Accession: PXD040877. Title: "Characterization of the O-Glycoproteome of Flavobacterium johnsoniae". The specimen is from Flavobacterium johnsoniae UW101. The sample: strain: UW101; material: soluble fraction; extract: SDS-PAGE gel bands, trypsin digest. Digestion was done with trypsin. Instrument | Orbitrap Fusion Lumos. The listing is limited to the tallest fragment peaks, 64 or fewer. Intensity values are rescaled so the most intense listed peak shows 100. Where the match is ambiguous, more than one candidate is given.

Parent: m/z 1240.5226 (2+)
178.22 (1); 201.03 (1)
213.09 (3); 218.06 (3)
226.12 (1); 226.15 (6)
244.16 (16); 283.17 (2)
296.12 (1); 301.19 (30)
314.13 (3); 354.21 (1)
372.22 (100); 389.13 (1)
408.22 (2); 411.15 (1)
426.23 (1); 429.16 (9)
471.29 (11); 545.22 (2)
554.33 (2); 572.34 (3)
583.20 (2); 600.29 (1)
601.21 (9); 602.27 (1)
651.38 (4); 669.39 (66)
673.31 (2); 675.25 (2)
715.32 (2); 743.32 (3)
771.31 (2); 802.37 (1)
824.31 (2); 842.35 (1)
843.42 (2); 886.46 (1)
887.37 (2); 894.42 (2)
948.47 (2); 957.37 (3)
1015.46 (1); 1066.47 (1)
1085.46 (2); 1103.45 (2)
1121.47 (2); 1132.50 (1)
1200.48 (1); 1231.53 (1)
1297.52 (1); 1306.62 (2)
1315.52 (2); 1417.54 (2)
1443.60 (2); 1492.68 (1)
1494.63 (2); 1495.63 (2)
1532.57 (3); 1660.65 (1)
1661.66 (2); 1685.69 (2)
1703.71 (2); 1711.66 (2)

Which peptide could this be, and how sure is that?
* GC[Carbamidomethyl]PDTDGDGIADKDDKC[Trioxidation]PTVAGPK - fairly confident

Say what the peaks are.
{"internal PD": 213.09, "b2": 218.06, "internal AGP": 226.12, "y2-H2O": 226.15, "y2": 244.16, "y3-H2O": 283.17, "internal PDT-H2O": 296.12, "y3": 301.19, "internal PDT": 314.13, "y4-H2O": 354.21, "y4": 372.22, "internal DTDG": 389.13, "internal PTVAG": 426.23, "internal PDTD": 429.16, "y5": 471.29, "y6-H2O": 554.33, "y6": 572.34, "internal PDTDGD": 601.21, "y7-H2O": 651.38, "y7": 669.39, "y8-H2O": 802.37, "y9": 948.47, "p-H2O^2+": 1231.53, "y12": 1306.62, "b14": 1417.54, "y14": 1492.68, "b15": 1532.57, "b16": 1660.65, "b16 13C": 1661.66}

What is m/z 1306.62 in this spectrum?
m/z 1306.62 is identified as y12, representing the last 12 residues (KDDKCPTVAGPK), charge 1+.

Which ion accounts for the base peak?
The signal at m/z 372.22 corresponds to y4, namely the last 4 residues (AGPK), charge 1+.